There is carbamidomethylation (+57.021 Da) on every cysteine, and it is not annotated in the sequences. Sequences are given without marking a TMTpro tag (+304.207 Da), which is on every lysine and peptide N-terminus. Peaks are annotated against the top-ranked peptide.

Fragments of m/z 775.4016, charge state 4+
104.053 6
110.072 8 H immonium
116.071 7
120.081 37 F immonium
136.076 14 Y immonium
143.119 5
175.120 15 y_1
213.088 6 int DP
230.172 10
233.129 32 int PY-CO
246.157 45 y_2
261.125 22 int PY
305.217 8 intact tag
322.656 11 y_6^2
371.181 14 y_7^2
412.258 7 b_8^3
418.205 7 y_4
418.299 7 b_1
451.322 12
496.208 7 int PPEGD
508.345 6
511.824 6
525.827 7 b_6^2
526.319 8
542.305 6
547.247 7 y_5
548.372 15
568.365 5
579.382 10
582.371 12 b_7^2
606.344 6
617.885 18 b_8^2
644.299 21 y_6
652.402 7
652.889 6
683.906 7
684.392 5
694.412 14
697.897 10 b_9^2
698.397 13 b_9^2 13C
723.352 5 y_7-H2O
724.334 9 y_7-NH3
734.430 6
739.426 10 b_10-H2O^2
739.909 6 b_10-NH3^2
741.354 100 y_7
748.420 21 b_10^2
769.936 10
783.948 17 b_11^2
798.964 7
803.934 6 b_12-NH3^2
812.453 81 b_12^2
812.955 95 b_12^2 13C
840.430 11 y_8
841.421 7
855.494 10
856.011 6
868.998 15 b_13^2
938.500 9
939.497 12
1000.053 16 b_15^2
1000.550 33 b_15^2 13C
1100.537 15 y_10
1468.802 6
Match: LERPIHLACTAGIFDPYVPPEGDAR (90%)
Mods: only the fixed ones
Molecular formula: C133[13C]7H217N35[15N]2O40S
Bond coverage: 17 of 24
Protein match: Large ribosomal subunit protein mL45 (Mrpl45, Q9D0Q7)
Protein positions: 72-96
Taxon: Mus musculus
Residues the ladder does not order: E2-H6, F14-D15, P16-Y17, G22-D23

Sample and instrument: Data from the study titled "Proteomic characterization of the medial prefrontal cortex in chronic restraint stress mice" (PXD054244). The biological material was derived from Mus musculus. Experimental condition: material: medial prefrontal cortex. Enzyme: trypsin. The peptides were measured on Orbitrap Fusion Lumos.